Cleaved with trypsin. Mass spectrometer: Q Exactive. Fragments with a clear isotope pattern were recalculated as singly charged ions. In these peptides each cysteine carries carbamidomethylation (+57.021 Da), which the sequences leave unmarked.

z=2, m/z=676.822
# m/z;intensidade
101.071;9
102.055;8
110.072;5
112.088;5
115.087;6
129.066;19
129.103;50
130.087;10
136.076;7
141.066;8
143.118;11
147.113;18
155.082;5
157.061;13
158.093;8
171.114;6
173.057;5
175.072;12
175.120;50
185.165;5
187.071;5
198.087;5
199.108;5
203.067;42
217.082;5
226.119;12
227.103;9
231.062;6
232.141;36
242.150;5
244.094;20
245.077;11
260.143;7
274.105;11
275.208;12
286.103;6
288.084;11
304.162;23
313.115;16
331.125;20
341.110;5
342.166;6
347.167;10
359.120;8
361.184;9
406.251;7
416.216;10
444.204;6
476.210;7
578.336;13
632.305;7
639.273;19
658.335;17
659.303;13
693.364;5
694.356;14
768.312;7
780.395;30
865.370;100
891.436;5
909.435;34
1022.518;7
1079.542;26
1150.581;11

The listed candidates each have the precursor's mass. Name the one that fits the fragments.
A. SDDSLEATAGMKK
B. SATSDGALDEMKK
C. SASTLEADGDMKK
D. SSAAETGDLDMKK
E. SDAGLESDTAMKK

Choose E, SDAGLESDTAMKK. Count of matched b and y ions: 5 for A, 3 for B, 4 for C, 4 for D and 14 for E.

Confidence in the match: 0.99
Matched peaks:
immonium E: 102.055
y(1)-H2O: 129.103
y(1)-NH3: 130.087
y(1): 147.113
a(2): 175.072
b(2): 203.067
int AGL: 242.150
int DAG: 244.094
b(3): 274.105
y(2): 275.208
b(4)-H2O: 313.115
b(4): 331.125
y(3): 406.251
a(5): 416.216
b(5): 444.204
y(5): 578.336
y(6): 693.364
y(7): 780.395
y(8): 909.435
y(9): 1022.518
y(10): 1079.542
y(11): 1150.581